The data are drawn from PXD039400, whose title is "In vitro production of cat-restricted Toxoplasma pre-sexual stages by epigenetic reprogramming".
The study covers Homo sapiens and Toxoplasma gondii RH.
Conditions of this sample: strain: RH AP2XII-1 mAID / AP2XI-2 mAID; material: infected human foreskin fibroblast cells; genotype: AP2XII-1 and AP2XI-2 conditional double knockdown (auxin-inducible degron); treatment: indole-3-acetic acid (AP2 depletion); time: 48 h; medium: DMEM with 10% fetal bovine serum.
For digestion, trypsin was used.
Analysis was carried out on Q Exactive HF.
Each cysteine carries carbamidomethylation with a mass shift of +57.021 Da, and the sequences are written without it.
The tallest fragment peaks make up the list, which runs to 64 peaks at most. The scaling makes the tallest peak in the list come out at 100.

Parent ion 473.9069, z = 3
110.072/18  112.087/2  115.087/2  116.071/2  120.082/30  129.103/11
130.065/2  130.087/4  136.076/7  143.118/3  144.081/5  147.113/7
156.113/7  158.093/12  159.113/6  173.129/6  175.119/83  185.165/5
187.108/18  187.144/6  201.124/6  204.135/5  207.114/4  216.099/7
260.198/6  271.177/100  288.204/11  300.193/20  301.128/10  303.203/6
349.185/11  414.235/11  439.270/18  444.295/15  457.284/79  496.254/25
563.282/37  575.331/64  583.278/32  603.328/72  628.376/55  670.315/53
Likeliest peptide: RGELFFSSFSSR [99%]
Formula: C64H94N18O19; Bond coverage: 6 of 11; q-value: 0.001; Protein's organism: Toxoplasma gondii; Observed mass: 1418.699 Da
Peak labels: 112.087 imm(R-17), 120.082 imm(F), 158.093 y1-17, 175.119 y1, 349.185 y3, 496.254 y4, 575.331 a5, 583.278 y5, 603.328 b5, 670.315 y6